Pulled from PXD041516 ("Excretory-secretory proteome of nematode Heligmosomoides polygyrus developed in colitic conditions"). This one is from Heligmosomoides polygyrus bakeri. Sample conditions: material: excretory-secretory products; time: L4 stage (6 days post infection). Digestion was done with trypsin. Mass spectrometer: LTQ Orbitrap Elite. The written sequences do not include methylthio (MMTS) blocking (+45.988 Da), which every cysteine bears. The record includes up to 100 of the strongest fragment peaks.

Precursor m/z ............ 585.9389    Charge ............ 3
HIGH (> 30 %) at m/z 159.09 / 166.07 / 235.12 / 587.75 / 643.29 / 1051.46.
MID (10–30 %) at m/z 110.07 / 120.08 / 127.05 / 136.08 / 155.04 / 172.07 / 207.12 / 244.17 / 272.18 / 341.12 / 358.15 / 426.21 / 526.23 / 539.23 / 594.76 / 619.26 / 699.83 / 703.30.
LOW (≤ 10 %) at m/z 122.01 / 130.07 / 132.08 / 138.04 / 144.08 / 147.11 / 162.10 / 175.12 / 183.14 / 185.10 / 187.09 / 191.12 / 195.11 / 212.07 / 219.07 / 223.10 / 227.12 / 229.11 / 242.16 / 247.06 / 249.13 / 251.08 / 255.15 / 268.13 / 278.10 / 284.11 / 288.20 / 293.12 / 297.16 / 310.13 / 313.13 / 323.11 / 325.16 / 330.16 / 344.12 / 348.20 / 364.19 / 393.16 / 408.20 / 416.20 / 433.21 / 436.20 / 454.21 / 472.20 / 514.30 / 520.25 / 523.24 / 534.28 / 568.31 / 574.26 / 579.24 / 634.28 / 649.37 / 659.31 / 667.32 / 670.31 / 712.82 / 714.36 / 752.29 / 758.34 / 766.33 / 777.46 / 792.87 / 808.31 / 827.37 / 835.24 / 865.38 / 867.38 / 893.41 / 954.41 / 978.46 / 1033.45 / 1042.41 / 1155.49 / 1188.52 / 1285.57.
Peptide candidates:
1) GNWIPHPSTFPECPK, almost certain
Mods: only the fixed ones | Error: +2.3 ppm | Cleavages seen: 12 of 14 | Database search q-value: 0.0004 | Protein: Sushi domain-containing protein (HPBE_LOCUS4313, A0A183FDI6) | Neutral mass: 1754.795 Da | Order taken from the database: G1-N2, P11-E12
Annotated peaks: 235.12 (int(PH)); 1051.46 (y9); 159.09 (imm W); 643.29 (y11 2+); 594.76 (y10 2+); 172.07 (b2); 207.12 (int(PH-CO)); 244.17 (y2); 619.26 (y5); 120.08 (imm F); 155.04 (b2-NH3); 699.83 (y12 2+); 341.12 (b3-NH3); 358.15 (b3); 526.23 (y9 2+); 110.07 (imm H); 393.16 (y3); 792.87 (y13 2+); 954.41 (y8); 348.20 (int(IPH)); 1285.57 (y11); 310.13 (y5 2+); 867.38 (y7); 144.08 (a2); 766.33 (y6); 147.11 (y1); 667.32 (int(PHPSTF)); 1188.52 (y10); 454.21 (b4-NH3); 1033.45 (y9-H2O); 534.28 (int(WIPH)); 520.25 (int(PHPST)); 659.31 (int(PSTFPE)); 634.28 (y11-H2O 2+); 433.21 (int(PSTF))